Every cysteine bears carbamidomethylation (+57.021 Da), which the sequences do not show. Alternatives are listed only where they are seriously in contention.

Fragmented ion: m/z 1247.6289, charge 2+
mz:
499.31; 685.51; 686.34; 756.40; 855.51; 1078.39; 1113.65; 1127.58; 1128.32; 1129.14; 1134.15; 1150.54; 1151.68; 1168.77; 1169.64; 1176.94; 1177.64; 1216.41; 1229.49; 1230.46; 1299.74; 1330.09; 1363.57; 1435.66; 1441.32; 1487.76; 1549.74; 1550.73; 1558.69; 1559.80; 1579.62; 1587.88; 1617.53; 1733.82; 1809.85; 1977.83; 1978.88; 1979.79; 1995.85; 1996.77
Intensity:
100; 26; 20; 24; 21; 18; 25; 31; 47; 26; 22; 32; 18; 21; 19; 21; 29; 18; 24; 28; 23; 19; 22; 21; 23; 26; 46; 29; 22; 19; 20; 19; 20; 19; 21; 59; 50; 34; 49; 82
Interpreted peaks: y5 (499.31), y7 (685.51), y8 (756.40), y9 (855.51), y11 (1113.65), y13 (1299.74), y15 (1487.76), y16 (1558.69), b17 (1809.85), b19 (1995.85), b11-H2O (1177.64), b13-H2O (1363.57), b19-H2O (1977.83), y16 iso1 (1559.80), b19-H2O iso1 (1978.88)
Rank 1: TIM[Oxidation]TLSSWATSSVEEVASVGPGIR [0.90]
Calculated monoisotopic mass: 2493.2421 Da
Intensity explained: 43%
Bond coverage: 8 of 23
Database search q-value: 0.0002
Observed mass: 2493.243 Da
Residues the ladder does not order: T1-W8, T10-S11, S12-V13, S18-V19, G20-R24

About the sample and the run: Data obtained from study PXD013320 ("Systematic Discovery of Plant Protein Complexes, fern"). The sample is from Ceratopteris richardii. The protein sample was treated with trypsin for digestion. Measured on Orbitrap Fusion. The fragment scans are low resolution (about ±0.5 m/z).